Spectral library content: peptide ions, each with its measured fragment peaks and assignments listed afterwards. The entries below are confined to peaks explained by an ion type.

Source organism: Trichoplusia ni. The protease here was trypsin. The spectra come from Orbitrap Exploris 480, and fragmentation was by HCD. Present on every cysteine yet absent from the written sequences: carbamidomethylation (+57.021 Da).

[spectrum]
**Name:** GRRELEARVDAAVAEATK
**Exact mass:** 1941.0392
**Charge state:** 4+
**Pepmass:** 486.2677
129.102 / 100 y1-H2O
130.086 / 84 y1-NH3
147.113 / 99 y1
173.092 / 11 int AT
201.087 / 16 int EA
230.150 / 13 y2-H2O
248.161 / 25 y2
319.198 / 17 y3
323.518 / 12 b8+++
394.883 / 66 b10+++
442.242 / 53 b12+++
475.262 / 53 b13+++
481.766 / 23 parent-H2O++++
482.017 / 12 parent-NH3++++
498.942 / 71 b14+++
519.282 / 24 y5
541.956 / 67 b15+++
542.292 / 81 b15+++ M+1
565.635 / 28 b16+++
583.309 / 13 b10-NH3++
583.806 / 13 b10-NH3++ M+1
618.825 / 14 b11-NH3++
619.330 / 20 b11-NH3++ M+1
654.346 / 27 b12-NH3++
662.858 / 27 b12++
703.882 / 18 b13-NH3++
712.395 / 33 b13++
747.907 / 36 b14++
748.414 / 44 b14++ M+1
760.423 / 13 y8
803.919 / 17 b15-NH3++
804.422 / 22 b15-NH3++ M+1
812.431 / 63 b7
847.954 / 16 b16++
Estimated confidence: 0.99

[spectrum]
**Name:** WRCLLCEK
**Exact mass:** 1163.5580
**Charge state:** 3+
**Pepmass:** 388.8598
129.102 / 66 y1-H2O
130.086 / 48 y1-NH3
133.043 / 44 immonium C(cam)
147.113 / 58 y1
159.092 / 54 immonium W
163.584 / 14 b2-NH3++
218.597 / 7 y3++
243.599 / 15 b3-NH3++
246.127 / 12 int CL-CO
252.112 / 8 b3++
258.144 / 34 y2-H2O
262.086 / 24 int CE-CO
274.122 / 11 int CL
276.155 / 29 y2
290.080 / 25 int CE
300.141 / 5 b4-NH3++
326.162 / 15 b2-NH3
343.188 / 21 b2
383.183 / 14 parent-NH3+++
418.176 / 11 y3-H2O
419.161 / 12 y3-NH3
430.224 / 12 int RCL
436.185 / 100 y3
475.225 / 15 a3
481.236 / 8 y7-NH3++
486.193 / 10 b3-NH3
489.747 / 98 y7++
503.218 / 41 b3
543.306 / 35 int RCLL
549.270 / 44 y4
588.308 / 33 a4
599.273 / 18 b4-NH3
616.302 / 40 b4
662.352 / 5 y5
Estimated confidence: 0.99

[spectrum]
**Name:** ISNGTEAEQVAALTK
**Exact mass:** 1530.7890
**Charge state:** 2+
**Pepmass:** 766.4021
129.102 / 30 y1-H2O
147.113 / 21 y1
201.123 / 35 b2
202.082 / 18 int SN
248.160 / 75 y2
361.243 / 26 y3
428.215 / 15 int AEQV
432.281 / 37 y4
503.318 / 50 y5
602.388 / 31 y6
730.448 / 37 y7
859.490 / 56 y8
930.525 / 100 y9
1041.562 / 33 y10-H2O
1059.571 / 61 y10
1160.625 / 27 y11
1217.641 / 46 y12
1331.679 / 22 y13
1418.701 / 25 y14
Estimated confidence: 0.99